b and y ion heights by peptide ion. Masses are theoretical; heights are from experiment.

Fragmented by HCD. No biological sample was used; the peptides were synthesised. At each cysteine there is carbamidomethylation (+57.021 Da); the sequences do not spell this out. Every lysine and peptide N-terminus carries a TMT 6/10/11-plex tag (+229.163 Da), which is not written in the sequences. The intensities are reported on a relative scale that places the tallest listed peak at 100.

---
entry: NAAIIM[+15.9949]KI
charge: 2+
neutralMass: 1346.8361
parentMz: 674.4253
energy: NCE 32
peak_list:
- mz: 344.213
  RelativeIntensity: 76
  ion: "b1"
- mz: 415.250
  RelativeIntensity: 72
  ion: "b2"
- mz: 486.287
  RelativeIntensity: 100
  ion: "b3"
- mz: 489.360
  RelativeIntensity: 30
  ion: "y2"
- mz: 599.371
  RelativeIntensity: 100
  ion: "b4"
- mz: 608.878
  RelativeIntensity: 64
  ion: "b7(2+)"
- mz: 636.395
  RelativeIntensity: 30
  ion: "y3"
- mz: 712.456
  RelativeIntensity: 62
  ion: "b5"
- mz: 749.479
  RelativeIntensity: 38
  ion: "y4"
- mz: 859.491
  RelativeIntensity: 8
  ion: "b6"
- mz: 862.563
  RelativeIntensity: 18
  ion: "y5"
- mz: 933.600
  RelativeIntensity: 21
  ion: "y6"
- mz: 1004.638
  RelativeIntensity: 17
  ion: "y7"

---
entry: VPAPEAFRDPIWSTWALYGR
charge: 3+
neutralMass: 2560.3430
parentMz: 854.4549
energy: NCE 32
peak_list:
- mz: 175.119
  RelativeIntensity: 5
  ion: "y1"
- mz: 232.140
  RelativeIntensity: 1
  ion: "y2"
- mz: 329.239
  RelativeIntensity: 67
  ion: "b1"
- mz: 395.204
  RelativeIntensity: 3
  ion: "y3"
- mz: 497.328
  RelativeIntensity: 5
  ion: "b3"
- mz: 508.288
  RelativeIntensity: 1
  ion: "y4"
- mz: 549.319
  RelativeIntensity: 5
  ion: "b8(2+)"
- mz: 579.325
  RelativeIntensity: 3
  ion: "y5"
- mz: 606.832
  RelativeIntensity: 42
  ion: "b9(2+)"
- mz: 711.901
  RelativeIntensity: 3
  ion: "b11(2+)"
- mz: 723.424
  RelativeIntensity: 8
  ion: "b5"
- mz: 765.404
  RelativeIntensity: 4
  ion: "y6"
- mz: 794.461
  RelativeIntensity: 3
  ion: "b6"
- mz: 804.940
  RelativeIntensity: 3
  ion: "b12(2+)"
- mz: 810.918
  RelativeIntensity: 1
  ion: "y13(2+)"
- mz: 866.452
  RelativeIntensity: 3
  ion: "y7"
- mz: 898.980
  RelativeIntensity: 4
  ion: "b14(2+)"
- mz: 919.970
  RelativeIntensity: 17
  ion: "y15(2+)"
- mz: 941.529
  RelativeIntensity: 1
  ion: "b7"
- mz: 953.484
  RelativeIntensity: 5
  ion: "y8"
- mz: 992.020
  RelativeIntensity: 3
  ion: "b15(2+)"
- mz: 1027.538
  RelativeIntensity: 6
  ion: "b16(2+)"
- mz: 1033.018
  RelativeIntensity: 5
  ion: "y17(2+)"
- mz: 1068.537
  RelativeIntensity: 1
  ion: "y18(2+)"
- mz: 1084.081
  RelativeIntensity: 5
  ion: "b17(2+)"
- mz: 1117.063
  RelativeIntensity: 100
  ion: "y19(2+)"
- mz: 1139.563
  RelativeIntensity: 5
  ion: "y9"
- mz: 1194.123
  RelativeIntensity: 3
  ion: "b19(2+)"
- mz: 1349.700
  RelativeIntensity: 22
  ion: "y11"
- mz: 1464.727
  RelativeIntensity: 3
  ion: "y12"

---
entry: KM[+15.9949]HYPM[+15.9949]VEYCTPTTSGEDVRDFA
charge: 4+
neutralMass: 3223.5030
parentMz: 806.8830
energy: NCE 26
peak_list:
- mz: 426.896
  RelativeIntensity: 12
  ion: "b6(3+)"
- mz: 436.265
  RelativeIntensity: 4
  ion: "b3(2+)"
- mz: 459.919
  RelativeIntensity: 13
  ion: "b7(3+)"
- mz: 502.933
  RelativeIntensity: 61
  ion: "b8(3+)"
- mz: 508.251
  RelativeIntensity: 13
  ion: "y4"
- mz: 517.797
  RelativeIntensity: 13
  ion: "b4(2+)"
- mz: 557.288
  RelativeIntensity: 52
  ion: "b9(3+)"
- mz: 607.320
  RelativeIntensity: 29
  ion: "y5"
- mz: 610.631
  RelativeIntensity: 13
  ion: "b10(3+)"
- mz: 639.841
  RelativeIntensity: 12
  ion: "b6(2+)"
- mz: 644.314
  RelativeIntensity: 12
  ion: "b11(3+)"
- mz: 647.799
  RelativeIntensity: 89
  ion: "y12(2+)"
- mz: 689.375
  RelativeIntensity: 15
  ion: "b7(2+)"
- mz: 698.323
  RelativeIntensity: 18
  ion: "y13(2+)"
- mz: 710.347
  RelativeIntensity: 8
  ion: "b13(3+)"
- mz: 722.347
  RelativeIntensity: 19
  ion: "y6"
- mz: 753.896
  RelativeIntensity: 82
  ion: "b8(2+)"
- mz: 773.040
  RelativeIntensity: 5
  ion: "b15(3+)"
- mz: 778.338
  RelativeIntensity: 4
  ion: "y14(2+)"
- mz: 835.428
  RelativeIntensity: 72
  ion: "b9(2+)"
- mz: 851.389
  RelativeIntensity: 17
  ion: "y7"
- mz: 873.404
  RelativeIntensity: 7
  ion: "b18(3+)"
- mz: 908.411
  RelativeIntensity: 53
  ion: "y8"
- mz: 915.443
  RelativeIntensity: 41
  ion: "b10(2+)"
- mz: 958.461
  RelativeIntensity: 7
  ion: "b20(3+)"
- mz: 965.967
  RelativeIntensity: 100
  ion: "b11(2+)"
- mz: 995.443
  RelativeIntensity: 43
  ion: "y9"
- mz: 996.803
  RelativeIntensity: 7
  ion: "b21(3+)"
- mz: 1034.586
  RelativeIntensity: 4
  ion: "b4"
- mz: 1065.017
  RelativeIntensity: 6
  ion: "b13(2+)"
- mz: 1096.491
  RelativeIntensity: 34
  ion: "y10"
- mz: 1197.538
  RelativeIntensity: 13
  ion: "y11"
- mz: 1294.591
  RelativeIntensity: 64
  ion: "y12"
- mz: 1395.639
  RelativeIntensity: 8
  ion: "y13"

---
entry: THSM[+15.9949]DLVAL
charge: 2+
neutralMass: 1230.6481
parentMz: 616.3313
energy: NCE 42
peak_list:
- mz: 132.102
  RelativeIntensity: 3
  ion: "y1"
- mz: 203.139
  RelativeIntensity: 3
  ion: "y2"
- mz: 331.218
  RelativeIntensity: 4
  ion: "b1"
- mz: 351.676
  RelativeIntensity: 11
  ion: "b4(2+)"
- mz: 409.189
  RelativeIntensity: 100
  ion: "b5(2+)"
- mz: 465.731
  RelativeIntensity: 4
  ion: "b6(2+)"
- mz: 468.277
  RelativeIntensity: 13
  ion: "b2"
- mz: 555.309
  RelativeIntensity: 5
  ion: "b3"
- mz: 817.371
  RelativeIntensity: 7
  ion: "b5"
- mz: 930.455
  RelativeIntensity: 1
  ion: "b6"

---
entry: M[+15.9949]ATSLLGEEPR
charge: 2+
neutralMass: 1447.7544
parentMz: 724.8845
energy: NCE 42
peak_list:
- mz: 175.119
  RelativeIntensity: 29
  ion: "y1"
- mz: 272.172
  RelativeIntensity: 100
  ion: "y2"
- mz: 377.206
  RelativeIntensity: 3
  ion: "b1"
- mz: 401.214
  RelativeIntensity: 7
  ion: "y3"
- mz: 448.243
  RelativeIntensity: 1
  ion: "b2"
- mz: 587.278
  RelativeIntensity: 3
  ion: "y5"
- mz: 636.322
  RelativeIntensity: 2
  ion: "b4"
- mz: 700.362
  RelativeIntensity: 2
  ion: "y6"
- mz: 749.406
  RelativeIntensity: 2
  ion: "b5"
- mz: 813.446
  RelativeIntensity: 2
  ion: "y7"
- mz: 900.479
  RelativeIntensity: 6
  ion: "y8"
- mz: 1001.526
  RelativeIntensity: 2
  ion: "y9"
- mz: 1072.563
  RelativeIntensity: 5
  ion: "y10"

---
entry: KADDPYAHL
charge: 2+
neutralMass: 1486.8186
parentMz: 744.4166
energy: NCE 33
peak_list:
- mz: 269.161
  RelativeIntensity: 66
  ion: "y2"
- mz: 340.198
  RelativeIntensity: 18
  ion: "y3"
- mz: 444.763
  RelativeIntensity: 47
  ion: "b4(2+)"
- mz: 493.290
  RelativeIntensity: 3
  ion: "b5(2+)"
- mz: 503.261
  RelativeIntensity: 3
  ion: "y4"
- mz: 574.821
  RelativeIntensity: 19
  ion: "b6(2+)"
- mz: 587.428
  RelativeIntensity: 6
  ion: "b1"
- mz: 600.314
  RelativeIntensity: 64
  ion: "y5"
- mz: 610.340
  RelativeIntensity: 56
  ion: "b7(2+)"
- mz: 658.465
  RelativeIntensity: 2
  ion: "b2"
- mz: 678.869
  RelativeIntensity: 52
  ion: "b8(2+)"
- mz: 715.341
  RelativeIntensity: 9
  ion: "y6"
- mz: 773.492
  RelativeIntensity: 21
  ion: "b3"
- mz: 888.519
  RelativeIntensity: 100
  ion: "b4"
- mz: 901.405
  RelativeIntensity: 1
  ion: "y8"
- mz: 985.572
  RelativeIntensity: 1
  ion: "b5"
- mz: 1148.635
  RelativeIntensity: 12
  ion: "b6"
- mz: 1219.672
  RelativeIntensity: 31
  ion: "b7"

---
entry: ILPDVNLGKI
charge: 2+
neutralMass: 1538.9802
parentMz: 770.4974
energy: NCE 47
peak_list:
- mz: 343.254
  RelativeIntensity: 100
  ion: "b1"
- mz: 456.338
  RelativeIntensity: 31
  ion: "b2"
- mz: 489.360
  RelativeIntensity: 7
  ion: "y2"
- mz: 546.381
  RelativeIntensity: 22
  ion: "y3"
- mz: 659.465
  RelativeIntensity: 6
  ion: "y4"
- mz: 668.418
  RelativeIntensity: 16
  ion: "b4"
- mz: 767.486
  RelativeIntensity: 2
  ion: "b5"
- mz: 773.508
  RelativeIntensity: 5
  ion: "y5"
- mz: 872.577
  RelativeIntensity: 3
  ion: "y6"
- mz: 881.529
  RelativeIntensity: 3
  ion: "b6"
- mz: 987.604
  RelativeIntensity: 1
  ion: "y7"
- mz: 1084.656
  RelativeIntensity: 3
  ion: "y8"

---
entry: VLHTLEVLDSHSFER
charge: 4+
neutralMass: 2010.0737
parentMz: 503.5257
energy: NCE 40
peak_list:
- mz: 175.119
  RelativeIntensity: 39
  ion: "y1"
- mz: 290.194
  RelativeIntensity: 37
  ion: "b3(2+)"
- mz: 304.162
  RelativeIntensity: 4
  ion: "y2"
- mz: 329.239
  RelativeIntensity: 56
  ion: "b1"
- mz: 338.164
  RelativeIntensity: 16
  ion: "y5(2+)"
- mz: 340.718
  RelativeIntensity: 42
  ion: "b4(2+)"
- mz: 381.680
  RelativeIntensity: 11
  ion: "y6(2+)"
- mz: 397.260
  RelativeIntensity: 8
  ion: "b5(2+)"
- mz: 439.194
  RelativeIntensity: 4
  ion: "y7(2+)"
- mz: 442.323
  RelativeIntensity: 100
  ion: "b2"
- mz: 451.230
  RelativeIntensity: 19
  ion: "y3"
- mz: 461.782
  RelativeIntensity: 36
  ion: "b6(2+)"
- mz: 495.736
  RelativeIntensity: 6
  ion: "y8(2+)"
- mz: 511.316
  RelativeIntensity: 7
  ion: "b7(2+)"
- mz: 538.262
  RelativeIntensity: 80
  ion: "y4"
- mz: 579.382
  RelativeIntensity: 20
  ion: "b3"
- mz: 625.371
  RelativeIntensity: 2
  ion: "b9(2+)"
- mz: 675.321
  RelativeIntensity: 11
  ion: "y5"
- mz: 680.429
  RelativeIntensity: 7
  ion: "b4"
- mz: 762.353
  RelativeIntensity: 27
  ion: "y6"
- mz: 793.513
  RelativeIntensity: 2
  ion: "b5"
- mz: 877.380
  RelativeIntensity: 21
  ion: "y7"
- mz: 922.556
  RelativeIntensity: 4
  ion: "b6"
- mz: 990.464
  RelativeIntensity: 14
  ion: "y8"
- mz: 1089.532
  RelativeIntensity: 6
  ion: "y9"
- mz: 1218.575
  RelativeIntensity: 2
  ion: "y10"

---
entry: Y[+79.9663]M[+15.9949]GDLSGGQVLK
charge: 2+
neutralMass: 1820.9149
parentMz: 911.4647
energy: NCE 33
peak_list:
- mz: 376.276
  RelativeIntensity: 100
  ion: "y1"
- mz: 473.200
  RelativeIntensity: 34
  ion: "b1"
- mz: 489.360
  RelativeIntensity: 45
  ion: "y2"
- mz: 588.428
  RelativeIntensity: 19
  ion: "y3"
- mz: 620.235
  RelativeIntensity: 5
  ion: "b2"
- mz: 677.257
  RelativeIntensity: 3
  ion: "b3"
- mz: 716.487
  RelativeIntensity: 7
  ion: "y4"
- mz: 773.508
  RelativeIntensity: 11
  ion: "y5"
- mz: 792.284
  RelativeIntensity: 38
  ion: "b4"
- mz: 905.368
  RelativeIntensity: 9
  ion: "b5"
- mz: 917.562
  RelativeIntensity: 26
  ion: "y7"
- mz: 992.400
  RelativeIntensity: 4
  ion: "b6"
- mz: 1030.646
  RelativeIntensity: 38
  ion: "y8"
- mz: 1049.421
  RelativeIntensity: 3
  ion: "b7"
- mz: 1106.443
  RelativeIntensity: 3
  ion: "b8"
- mz: 1145.673
  RelativeIntensity: 4
  ion: "y9"
- mz: 1202.694
  RelativeIntensity: 8
  ion: "y10"
- mz: 1234.501
  RelativeIntensity: 5
  ion: "b9"
- mz: 1333.570
  RelativeIntensity: 5
  ion: "b10"
- mz: 1446.654
  RelativeIntensity: 4
  ion: "b11"